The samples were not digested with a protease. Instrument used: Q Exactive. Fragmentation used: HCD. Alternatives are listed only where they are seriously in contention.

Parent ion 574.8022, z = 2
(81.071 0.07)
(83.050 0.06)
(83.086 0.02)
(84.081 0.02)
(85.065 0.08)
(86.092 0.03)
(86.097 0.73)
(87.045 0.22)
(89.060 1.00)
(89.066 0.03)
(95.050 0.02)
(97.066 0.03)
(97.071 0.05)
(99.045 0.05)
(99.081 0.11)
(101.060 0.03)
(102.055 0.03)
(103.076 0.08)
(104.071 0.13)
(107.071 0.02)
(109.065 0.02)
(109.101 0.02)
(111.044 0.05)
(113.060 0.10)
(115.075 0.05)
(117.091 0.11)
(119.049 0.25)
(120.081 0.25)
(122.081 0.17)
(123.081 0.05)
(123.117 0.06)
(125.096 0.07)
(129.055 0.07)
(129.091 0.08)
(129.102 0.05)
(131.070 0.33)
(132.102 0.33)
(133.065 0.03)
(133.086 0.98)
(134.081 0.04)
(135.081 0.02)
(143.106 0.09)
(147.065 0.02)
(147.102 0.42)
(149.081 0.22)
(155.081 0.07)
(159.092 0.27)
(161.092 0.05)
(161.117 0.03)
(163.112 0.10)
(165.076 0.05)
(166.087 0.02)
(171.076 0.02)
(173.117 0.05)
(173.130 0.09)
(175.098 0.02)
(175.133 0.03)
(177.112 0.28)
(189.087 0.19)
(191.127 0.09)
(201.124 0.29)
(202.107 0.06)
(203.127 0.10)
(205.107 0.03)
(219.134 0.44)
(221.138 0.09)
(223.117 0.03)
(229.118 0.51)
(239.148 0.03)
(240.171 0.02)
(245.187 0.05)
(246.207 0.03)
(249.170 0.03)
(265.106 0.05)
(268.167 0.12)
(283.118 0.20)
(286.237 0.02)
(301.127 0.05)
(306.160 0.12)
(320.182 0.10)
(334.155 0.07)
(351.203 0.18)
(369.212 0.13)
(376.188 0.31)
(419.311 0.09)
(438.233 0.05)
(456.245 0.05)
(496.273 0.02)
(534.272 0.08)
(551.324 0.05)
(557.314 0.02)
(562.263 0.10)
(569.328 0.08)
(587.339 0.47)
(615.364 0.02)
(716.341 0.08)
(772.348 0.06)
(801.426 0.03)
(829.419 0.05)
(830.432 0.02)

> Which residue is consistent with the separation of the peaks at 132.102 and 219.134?
Between the peaks lies a gap of 87.032, matching serine (S), for which the residue mass is 87.032.

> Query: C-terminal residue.
That is leucine or isoleucine (L/I).

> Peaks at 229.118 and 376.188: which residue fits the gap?
gap=147.070; residue=phenylalanine (F); residue mass=147.068

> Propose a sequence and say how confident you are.
- VEFWPGLTSL (99%)

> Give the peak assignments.
86.097 -> imm. L/I, 102.055 -> imm. E, 120.081 -> imm. F, 132.102 -> y(1), 159.092 -> imm. W, 201.124 -> a(2), 219.134 -> y(2), 229.118 -> b(2), 268.167 -> internal PGL, 320.182 -> y(3), 369.212 -> internal PGLT, 376.188 -> b(3), 456.245 -> internal PGLTS, 534.272 -> a(4), 562.263 -> b(4), 569.328 -> y(6)-H2O, 587.339 -> y(6), 716.341 -> b(6), 801.426 -> a(7), 829.419 -> b(7)

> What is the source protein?
Rho guanine nucleotide exchange factor 35 (ARHGEF35, A5YM69), residues 150 to 159; number of other genes with the same peptide: 1.